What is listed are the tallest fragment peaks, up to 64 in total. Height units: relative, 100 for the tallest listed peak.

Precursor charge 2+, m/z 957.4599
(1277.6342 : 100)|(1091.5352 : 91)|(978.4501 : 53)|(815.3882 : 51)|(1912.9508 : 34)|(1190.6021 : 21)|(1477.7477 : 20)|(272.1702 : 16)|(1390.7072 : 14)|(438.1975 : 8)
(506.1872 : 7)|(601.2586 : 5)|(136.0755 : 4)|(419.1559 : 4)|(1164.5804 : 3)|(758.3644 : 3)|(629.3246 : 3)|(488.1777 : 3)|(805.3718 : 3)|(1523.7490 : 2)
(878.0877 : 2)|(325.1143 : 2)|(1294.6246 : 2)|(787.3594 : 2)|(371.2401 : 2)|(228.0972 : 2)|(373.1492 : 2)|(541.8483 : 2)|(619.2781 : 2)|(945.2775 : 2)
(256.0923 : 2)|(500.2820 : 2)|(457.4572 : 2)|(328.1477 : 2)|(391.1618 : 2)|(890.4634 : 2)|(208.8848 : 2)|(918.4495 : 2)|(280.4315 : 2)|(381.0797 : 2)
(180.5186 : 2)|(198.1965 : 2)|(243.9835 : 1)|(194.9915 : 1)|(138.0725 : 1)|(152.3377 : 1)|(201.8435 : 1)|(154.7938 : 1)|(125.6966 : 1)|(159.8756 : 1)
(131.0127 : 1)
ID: EGSYSISVLYGEEEVPR
Posterior probability: 99%
Runners-up: n/a
Calculated monoisotopic mass: 1912.9054 Da; Mass error: -0.1 ppm; Bond coverage: 12 of 16; Source protein: Filamin-A (Flna, Q8BTM8); Position in protein: 1516-1532; Protein's organism: Mus musculus
What each peak is:
* 272.1702 = y2 +PR
* 371.2401 = y3 +V
* 500.2820 = y4 +E
* 629.3246 = y5 +E
* 758.3644 = y6 +E
* 815.3882 = y7 +G
* 978.4501 = y8 +Y
* 1091.5352 = y9 +L
* 1190.6021 = y10 +V
* 1277.6342 = y11 +S
* 1390.7072 = y12 +I
* 1477.7477 = y13 +S
* 256.0923 = b3-H2O
* 419.1559 = b4-H2O
* 506.1872 = b5-H2O
* 805.3718 = b8-H2O
* 918.4495 = b9-H2O
* 136.0755 = Imm-Y

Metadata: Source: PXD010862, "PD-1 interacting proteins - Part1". Sample species: Mus musculus. Experimental condition: material: CD4+ effector T cells; extract: Strep-Tactin affinity purification of PD-1 complexes. The proteins had been digested by trypsin. Tandem mass spectra were obtained on Orbitrap Fusion Lumos. These are deconvoluted peaks, so an ion of higher charge, the precursor included, can appear at its 1+ m/z.